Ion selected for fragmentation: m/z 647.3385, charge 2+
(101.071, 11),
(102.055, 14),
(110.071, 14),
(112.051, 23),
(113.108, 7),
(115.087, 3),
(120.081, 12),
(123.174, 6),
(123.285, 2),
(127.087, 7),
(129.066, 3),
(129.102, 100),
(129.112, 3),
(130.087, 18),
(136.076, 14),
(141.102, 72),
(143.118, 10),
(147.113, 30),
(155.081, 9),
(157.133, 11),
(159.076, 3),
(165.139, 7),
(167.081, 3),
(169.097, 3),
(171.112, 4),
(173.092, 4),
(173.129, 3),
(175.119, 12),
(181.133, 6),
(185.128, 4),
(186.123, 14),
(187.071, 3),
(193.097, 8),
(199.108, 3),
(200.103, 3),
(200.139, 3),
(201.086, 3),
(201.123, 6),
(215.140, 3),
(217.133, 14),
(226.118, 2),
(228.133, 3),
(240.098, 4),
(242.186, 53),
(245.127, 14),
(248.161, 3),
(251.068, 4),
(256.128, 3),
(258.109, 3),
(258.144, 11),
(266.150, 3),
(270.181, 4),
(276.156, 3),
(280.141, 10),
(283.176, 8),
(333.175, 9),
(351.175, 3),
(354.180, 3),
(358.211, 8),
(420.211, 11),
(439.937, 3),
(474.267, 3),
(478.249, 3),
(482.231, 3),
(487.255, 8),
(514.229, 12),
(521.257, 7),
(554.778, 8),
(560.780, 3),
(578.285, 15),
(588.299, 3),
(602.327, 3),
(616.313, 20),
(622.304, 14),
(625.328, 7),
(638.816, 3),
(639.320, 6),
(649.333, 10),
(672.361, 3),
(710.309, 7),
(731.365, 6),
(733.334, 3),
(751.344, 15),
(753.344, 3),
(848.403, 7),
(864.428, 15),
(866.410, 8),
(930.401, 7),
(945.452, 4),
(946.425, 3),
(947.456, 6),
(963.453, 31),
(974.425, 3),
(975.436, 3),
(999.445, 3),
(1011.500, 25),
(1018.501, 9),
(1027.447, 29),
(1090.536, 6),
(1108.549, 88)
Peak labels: y1 +K = 147.11, y2 +E = 276.16, y3 +G = 333.18, y4 +S = 420.21, y5 +T = 521.26, y6 +T = 622.30, y7 +E = 751.34, y8 +L = 864.43, y9 +F = 1011.50, y10 +P = 1108.55, y10²⁺ = 554.78, b1 +[Carbamidomethyl]-K = 186.12, b2 +P = 283.18, b5 +FLE = 672.36, y1-H2O = 129.10, y1-NH3 = 130.09, y2-H2O = 258.14, y7-H2O = 733.33, y10-H2O = 1090.54, b2-NH3 = 266.15, precursor-NH3²⁺ = 638.82, int. PFL = 358.21, int. PFLE = 487.26, int. PFLET = 588.30, imm E = 102.06, imm F = 120.08
ID: [Carbamidomethyl]-KPFLETTSGEK
Confidence in the match: more likely than not, 80%
Also possible: K[Carbamidomethyl]PFLETTSGEK (less likely, 5%)
Protein's organism: Chlorella vulgaris
Observed mass: 1292.662 Da

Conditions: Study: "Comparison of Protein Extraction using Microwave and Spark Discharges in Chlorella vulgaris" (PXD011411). Sample source (organism): Chlorella vulgaris. Experimental condition: material: whole cells; treatment: spark discharge; extract: pellet; time: directly processed. Proteins were digested with trypsin. The spectra come from Q Exactive, and fragmentation was by HCD.